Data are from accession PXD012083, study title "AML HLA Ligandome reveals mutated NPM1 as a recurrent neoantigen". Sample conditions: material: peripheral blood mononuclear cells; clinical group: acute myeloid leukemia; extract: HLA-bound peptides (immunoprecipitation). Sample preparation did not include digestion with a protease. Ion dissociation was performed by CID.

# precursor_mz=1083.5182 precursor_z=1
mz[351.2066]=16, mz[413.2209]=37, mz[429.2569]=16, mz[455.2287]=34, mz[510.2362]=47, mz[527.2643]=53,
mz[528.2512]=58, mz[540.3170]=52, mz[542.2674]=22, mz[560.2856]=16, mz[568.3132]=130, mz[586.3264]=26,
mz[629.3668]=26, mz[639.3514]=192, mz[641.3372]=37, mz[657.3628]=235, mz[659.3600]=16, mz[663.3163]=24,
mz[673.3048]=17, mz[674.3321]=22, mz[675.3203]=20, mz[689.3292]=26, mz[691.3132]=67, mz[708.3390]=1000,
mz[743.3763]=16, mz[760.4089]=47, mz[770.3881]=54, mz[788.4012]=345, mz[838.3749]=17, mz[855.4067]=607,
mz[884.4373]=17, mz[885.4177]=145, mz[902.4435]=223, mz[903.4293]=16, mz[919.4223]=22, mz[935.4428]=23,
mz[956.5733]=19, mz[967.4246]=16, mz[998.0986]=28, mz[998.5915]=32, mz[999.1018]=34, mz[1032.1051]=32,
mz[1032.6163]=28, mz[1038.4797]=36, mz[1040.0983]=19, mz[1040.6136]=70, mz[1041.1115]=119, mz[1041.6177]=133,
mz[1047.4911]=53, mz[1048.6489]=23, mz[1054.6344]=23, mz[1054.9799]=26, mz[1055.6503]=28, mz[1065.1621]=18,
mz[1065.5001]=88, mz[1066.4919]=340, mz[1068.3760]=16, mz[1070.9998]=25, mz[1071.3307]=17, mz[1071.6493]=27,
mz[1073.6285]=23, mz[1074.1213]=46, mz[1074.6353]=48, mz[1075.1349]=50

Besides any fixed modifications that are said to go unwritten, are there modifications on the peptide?
The answer is no.

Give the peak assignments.
708.3390 (y6) | 855.4067 (y7) | 586.3264 (b5) | 657.3628 (b6) | 788.4012 (b7) | 902.4435 (b8) | 691.3132 (y6-17) | 838.3749 (y7-17) | 455.2287 (b4-18) | 568.3132 (b5-18) | 639.3514 (b6-18) | 770.3881 (b7-18) | 884.4373 (b8-18) | 885.4177 (b8-17) | 629.3668 (a6) | 760.4089 (a7) | 1065.5001 (precursor-18) | 1066.4919 (precursor-17) | 413.2209 (internal PLAM) | 527.2643 (internal PLAMN)

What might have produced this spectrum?
EVFPLAMNY 99%

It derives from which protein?
G1/S-specific cyclin-D1 (CCND1, P24385), residues 76 to 84 (other genes whose proteins hold it: 2).

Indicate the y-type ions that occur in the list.
y6 and y7.

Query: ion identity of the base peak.
The peak at m/z 708.3390 is y6: the last 6 residues (PLAMNY), charge 1+.